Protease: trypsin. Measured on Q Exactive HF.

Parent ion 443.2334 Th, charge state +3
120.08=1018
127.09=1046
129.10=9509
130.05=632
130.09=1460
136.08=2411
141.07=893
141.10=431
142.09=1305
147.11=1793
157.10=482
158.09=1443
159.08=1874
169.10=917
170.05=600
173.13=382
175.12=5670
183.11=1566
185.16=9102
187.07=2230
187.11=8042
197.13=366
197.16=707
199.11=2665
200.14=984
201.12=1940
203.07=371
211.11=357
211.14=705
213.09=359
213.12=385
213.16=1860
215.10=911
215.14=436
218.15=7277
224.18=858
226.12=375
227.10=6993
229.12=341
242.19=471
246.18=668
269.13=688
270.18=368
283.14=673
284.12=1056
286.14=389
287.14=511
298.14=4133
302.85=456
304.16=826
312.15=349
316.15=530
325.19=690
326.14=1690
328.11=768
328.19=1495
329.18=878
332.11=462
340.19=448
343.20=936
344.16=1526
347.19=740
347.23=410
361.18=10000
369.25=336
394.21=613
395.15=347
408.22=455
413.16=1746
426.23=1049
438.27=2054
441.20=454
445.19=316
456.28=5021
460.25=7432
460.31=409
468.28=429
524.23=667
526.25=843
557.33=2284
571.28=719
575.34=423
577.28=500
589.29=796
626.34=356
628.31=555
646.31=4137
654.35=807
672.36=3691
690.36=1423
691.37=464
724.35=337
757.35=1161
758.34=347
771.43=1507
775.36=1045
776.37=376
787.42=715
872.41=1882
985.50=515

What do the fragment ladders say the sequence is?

The precursor m/z of 443.2334 at charge 3+ translates to a neutral mass of 1326.678 Da.

In the y series, reading runs from the C-terminus and begins at water plus a proton (19.018):
y1 175.12: +156.10 = R
y2 304.16: +129.04 = E
y3 361.18: +57.02 = G
y4 460.25: +99.07 = V
y5 589.29: +129.04 = E
y6 646.31: +57.02 = G
y7 775.36: +129.05 = E
y8 872.41: +97.05 = P
y9 985.50: +113.09 = L/I
Step from the final y ion to the whole peptide (MH+): 342.19 = a gap that fits R + W (order open)

The b series is read from the N-terminus and starts from a proton (1.007):
b2 215.10: +214.09 = a gap that fits D + V (order open)
b3 343.20: +128.10 = K
b4 456.28: +113.08 = L/I

Reading, N- to C-terminus: [214.09 Da]KLPEGEVGER (unresolved stretches are given as masses). Mass does not tell L from I, so L stands for either.

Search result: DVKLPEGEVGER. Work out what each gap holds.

DV weighs 214.095, for the gap of 214.09.
Peptide mass: 1326.678 Da (calculated).

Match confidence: 99%
Annotation: [(158.09, "y1-NH3"), (175.12, "y1"), (187.11, "a2"), (215.10, "b2"), (284.12, "internal-PEG"), (286.14, "internal-GEV"), (287.14, "y2-NH3"), (304.16, "y2"), (325.19, "b3-H2O"), (340.19, "internal-LPE"), (343.20, "b3"), (344.16, "y3-NH3"), (361.18, "y3"), (438.27, "b4-H2O"), (456.28, "b4"), (460.25, "y4"), (468.28, "internal-KLPE"), (571.28, "y5-H2O"), (589.29, "y5"), (628.31, "y6-H2O"), (646.31, "y6"), (757.35, "y7-H2O"), (775.36, "y7"), (872.41, "y8"), (985.50, "y9")]